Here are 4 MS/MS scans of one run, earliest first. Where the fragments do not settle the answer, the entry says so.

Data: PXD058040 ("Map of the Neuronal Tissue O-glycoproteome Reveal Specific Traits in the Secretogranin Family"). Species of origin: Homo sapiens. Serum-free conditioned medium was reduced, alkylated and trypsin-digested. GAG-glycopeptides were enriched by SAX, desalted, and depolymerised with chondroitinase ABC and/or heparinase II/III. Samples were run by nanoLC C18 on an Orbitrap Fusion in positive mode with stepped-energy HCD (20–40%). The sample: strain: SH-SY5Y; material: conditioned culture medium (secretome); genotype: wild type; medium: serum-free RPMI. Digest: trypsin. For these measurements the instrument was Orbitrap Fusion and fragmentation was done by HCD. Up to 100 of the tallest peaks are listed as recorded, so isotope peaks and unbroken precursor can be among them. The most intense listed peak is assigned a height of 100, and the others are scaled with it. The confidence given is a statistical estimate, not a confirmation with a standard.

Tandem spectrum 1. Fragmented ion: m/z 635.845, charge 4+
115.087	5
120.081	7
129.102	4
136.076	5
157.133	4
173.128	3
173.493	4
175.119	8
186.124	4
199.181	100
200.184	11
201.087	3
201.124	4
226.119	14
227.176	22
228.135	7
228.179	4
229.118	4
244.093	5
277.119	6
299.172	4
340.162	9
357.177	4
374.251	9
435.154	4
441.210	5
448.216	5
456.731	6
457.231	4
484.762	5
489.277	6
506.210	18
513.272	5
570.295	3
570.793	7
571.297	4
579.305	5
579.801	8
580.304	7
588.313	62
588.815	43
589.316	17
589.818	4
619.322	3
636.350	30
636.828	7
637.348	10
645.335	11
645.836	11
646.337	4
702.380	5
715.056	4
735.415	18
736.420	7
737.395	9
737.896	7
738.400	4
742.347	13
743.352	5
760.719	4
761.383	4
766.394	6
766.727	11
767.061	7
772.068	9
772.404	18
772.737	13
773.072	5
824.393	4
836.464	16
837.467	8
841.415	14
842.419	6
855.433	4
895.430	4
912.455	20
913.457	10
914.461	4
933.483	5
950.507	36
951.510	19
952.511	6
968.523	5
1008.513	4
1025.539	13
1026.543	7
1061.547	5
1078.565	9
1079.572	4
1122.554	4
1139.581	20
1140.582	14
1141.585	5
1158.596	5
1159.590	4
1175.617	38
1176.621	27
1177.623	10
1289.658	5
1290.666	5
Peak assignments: 175.119 is y1 +R; 374.251 is y3 +AK; 489.277 is y4 +D; 735.415 is y6 +VF; 836.464 is y7 +T; 950.507 is y8 +N; 1078.565 is y9 +Q; 1175.617 is y10 +P; 588.313 is y10++; 1289.658 is y11 +N; 645.335 is y11++; 737.395 is y13++ +AL; 772.068 is y21+++; 227.176 is b2 +LI; 968.523 is b9; 484.762 is b9++; 619.322 is y5-NH3; 933.483 is y8-NH3; 1061.547 is y9-NH3; 1158.596 is y10-NH3; 579.305 is y10-H2O++; 579.801 is y10-NH3++; 199.181 is a2; 173.128 is internal TV-CO; 201.124 is internal TV; 226.119 is internal PQ; 228.135 is internal QV; 244.093 is internal GDA; 299.172 is internal QVA; 340.162 is internal NPQ; 357.177 is internal IGDA; 441.210 is internal PQNT; 120.081 is imm(F); 200.184 is a2 M+1; 228.179 is b2 M+1; 580.304 is y10-NH3++ M+1; 588.815 is y10++ M+1; 589.316 is y10++ M+2; 589.818 is y10++ M+3; 645.836 is y11++ M+1; 646.337 is y11++ M+2; 736.420 is y6 M+1; 737.896 is y13++ M+1; 738.400 is y13++ M+2; 772.404 is y21+++ M+1; 772.737 is y21+++ M+2; 773.072 is y21+++ M+3; 837.467 is y7 M+1; 951.510 is y8 M+1; 952.511 is y8 M+2; 1079.572 is y9 M+1; 1159.590 is y10-NH3 M+1; 1176.621 is y10 M+1; 1177.623 is y10 M+2; 1290.666 is y11 M+1
Proposed sequence: LIGDAAK(cam)NQVALNPQNTVFDAKR (0.60); alternatively LIGD(cam)AAKNQVALNPQNTVFDAKR (0.10); alternatively (cam)-LIGDAAKNQVALNPQNTVFDAKR (0.05)
Neutral mass: 2539.351 Da

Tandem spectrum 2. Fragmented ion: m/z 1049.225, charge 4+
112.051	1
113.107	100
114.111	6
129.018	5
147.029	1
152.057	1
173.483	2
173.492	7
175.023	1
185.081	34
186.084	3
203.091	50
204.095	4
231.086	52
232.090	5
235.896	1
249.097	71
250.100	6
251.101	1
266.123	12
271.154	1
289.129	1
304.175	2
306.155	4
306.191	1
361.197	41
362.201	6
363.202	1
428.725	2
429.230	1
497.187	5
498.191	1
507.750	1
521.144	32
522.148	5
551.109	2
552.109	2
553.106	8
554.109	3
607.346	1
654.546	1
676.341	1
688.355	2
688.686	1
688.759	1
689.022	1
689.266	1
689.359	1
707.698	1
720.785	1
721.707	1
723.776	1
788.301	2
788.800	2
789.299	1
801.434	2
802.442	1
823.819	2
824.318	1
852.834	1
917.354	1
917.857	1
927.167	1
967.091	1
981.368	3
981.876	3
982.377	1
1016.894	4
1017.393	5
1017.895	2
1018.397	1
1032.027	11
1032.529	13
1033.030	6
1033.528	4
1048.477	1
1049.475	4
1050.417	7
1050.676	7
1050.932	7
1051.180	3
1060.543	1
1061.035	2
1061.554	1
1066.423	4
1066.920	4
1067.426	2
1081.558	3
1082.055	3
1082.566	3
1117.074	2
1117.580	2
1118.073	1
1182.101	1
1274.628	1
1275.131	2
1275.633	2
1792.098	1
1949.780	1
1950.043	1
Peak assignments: nothing assigned
Proposed sequence: none found
Neutral mass: 4192.871 Da

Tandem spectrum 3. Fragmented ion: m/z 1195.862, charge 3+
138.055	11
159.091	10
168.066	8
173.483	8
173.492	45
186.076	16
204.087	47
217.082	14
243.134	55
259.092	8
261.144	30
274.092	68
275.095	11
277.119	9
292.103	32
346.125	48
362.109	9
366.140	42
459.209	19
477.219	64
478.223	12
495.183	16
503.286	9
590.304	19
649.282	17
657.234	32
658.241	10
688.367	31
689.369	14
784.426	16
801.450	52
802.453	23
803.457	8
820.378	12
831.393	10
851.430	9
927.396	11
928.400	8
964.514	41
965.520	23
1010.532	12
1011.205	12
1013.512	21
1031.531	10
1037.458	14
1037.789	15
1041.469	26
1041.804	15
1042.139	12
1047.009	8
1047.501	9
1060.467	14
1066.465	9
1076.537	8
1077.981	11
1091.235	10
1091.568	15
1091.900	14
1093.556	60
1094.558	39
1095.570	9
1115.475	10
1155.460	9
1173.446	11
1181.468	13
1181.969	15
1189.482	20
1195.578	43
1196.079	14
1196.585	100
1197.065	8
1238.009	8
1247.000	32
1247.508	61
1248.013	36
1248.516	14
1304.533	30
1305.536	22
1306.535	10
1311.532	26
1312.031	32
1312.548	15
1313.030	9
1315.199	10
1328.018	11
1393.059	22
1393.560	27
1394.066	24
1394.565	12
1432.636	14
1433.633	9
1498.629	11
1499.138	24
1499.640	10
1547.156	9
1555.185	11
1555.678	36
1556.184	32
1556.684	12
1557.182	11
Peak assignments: 261.144 is y2 +EL; 477.219 is y4 +SE; 590.304 is y5 +I; 1304.533 is y11; 1432.636 is y12 +K; 1247.000 is y20++; 1311.532 is y21++ +E; 1393.059 is y22++ +Y; 277.119 is b2 +FE; 503.286 is b4 +II; 688.367 is b6 +NA; 801.450 is b7 +I; 964.514 is b8 +Y; 1093.556 is b9 +E; 1498.629 is b24++; 1555.185 is b25++ +I; 243.134 is y2-H2O; 459.209 is y4-H2O; 1189.482 is y10-H2O; 1238.009 is y20-H2O++; 784.426 is b7-NH3; 1076.537 is b9-NH3; 346.125 is internal SEE; 159.091 is imm(W); 478.223 is y4 M+1; 689.369 is b6 M+1; 802.453 is b7 M+1; 803.457 is b7 M+2; 965.520 is b8 M+1; 1094.558 is b9 M+1; 1095.570 is b9 M+2; 1247.508 is y20++ M+1; 1248.013 is y20++ M+2; 1248.516 is y20++ M+3; 1305.536 is y11 M+1; 1306.535 is y11 M+2; 1312.031 is y21++ M+1; 1393.560 is y22++ M+1; 1394.066 is y22++ M+2; 1394.565 is y22++ M+3; 1433.633 is y12 M+1; 1499.138 is b24++ M+1; 1499.640 is b24++ M+2; 1555.678 is b25++ M+1; 1556.184 is b25++ M+2; 1556.684 is b25++ M+3
Proposed sequence: FEIINAIYEPTEEEC(cam)EWKPDEEDEISEEL (0.99)
Chemical formula: C157H229N33O61S
Theoretical neutral mass: 3584.5552 Da
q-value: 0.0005
Neutral mass: 3584.564 Da
Order taken from the database: F1-E2, N5-A6, P10-W17, P19-E24, S26-E27, E28-L29

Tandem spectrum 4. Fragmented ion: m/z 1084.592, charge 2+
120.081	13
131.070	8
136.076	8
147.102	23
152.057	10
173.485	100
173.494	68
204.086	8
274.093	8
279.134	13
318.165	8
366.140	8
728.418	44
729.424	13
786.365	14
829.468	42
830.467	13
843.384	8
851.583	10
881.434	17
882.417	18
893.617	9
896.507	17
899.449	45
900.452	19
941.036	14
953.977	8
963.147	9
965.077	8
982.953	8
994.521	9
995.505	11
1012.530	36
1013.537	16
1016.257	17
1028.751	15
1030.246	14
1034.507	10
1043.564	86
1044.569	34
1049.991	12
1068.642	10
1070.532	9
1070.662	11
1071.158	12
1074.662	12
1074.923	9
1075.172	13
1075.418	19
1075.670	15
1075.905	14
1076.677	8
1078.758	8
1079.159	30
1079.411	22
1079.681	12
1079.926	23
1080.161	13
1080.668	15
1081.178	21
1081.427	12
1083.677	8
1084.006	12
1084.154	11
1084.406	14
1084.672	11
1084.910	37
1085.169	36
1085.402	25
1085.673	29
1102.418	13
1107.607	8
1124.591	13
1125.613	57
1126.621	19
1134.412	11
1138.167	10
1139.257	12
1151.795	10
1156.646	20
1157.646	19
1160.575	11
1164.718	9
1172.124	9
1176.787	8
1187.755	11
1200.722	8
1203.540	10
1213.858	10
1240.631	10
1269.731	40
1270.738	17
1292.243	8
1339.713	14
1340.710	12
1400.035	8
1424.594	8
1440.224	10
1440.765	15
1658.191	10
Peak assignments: 318.165 is y3 +GIE; 728.418 is y7; 829.468 is y8 +T; 1043.564 is y10 +DV; 1156.646 is y11 +L; 1269.731 is y12 +L; 786.365 is b7; 899.449 is b8 +L; 1012.530 is b9 +L; 1125.613 is b10 +L; 1240.631 is b11 +D; 1339.713 is b12 +V; 1440.765 is b13 +T; 881.434 is b8-H2O; 882.417 is b8-NH3; 994.521 is b9-H2O; 995.505 is b9-NH3; 1107.607 is b10-H2O; 729.424 is y7 M+1; 830.467 is y8 M+1; 900.452 is b8 M+1; 1013.537 is b9 M+1; 1044.569 is y10 M+1; 1126.621 is b10 M+1; 1157.646 is y11 M+1; 1270.738 is y12 M+1; 1340.710 is b12 M+1
Proposed sequence: SENVQDLLLLDVTPLSLGIE (0.90)
Chemical formula: C96H162N22O34
Theoretical neutral mass: 2167.1624 Da
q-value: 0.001
Neutral mass: 2167.169 Da
Order taken from the database: S1-L7, P14-L17, G18-E20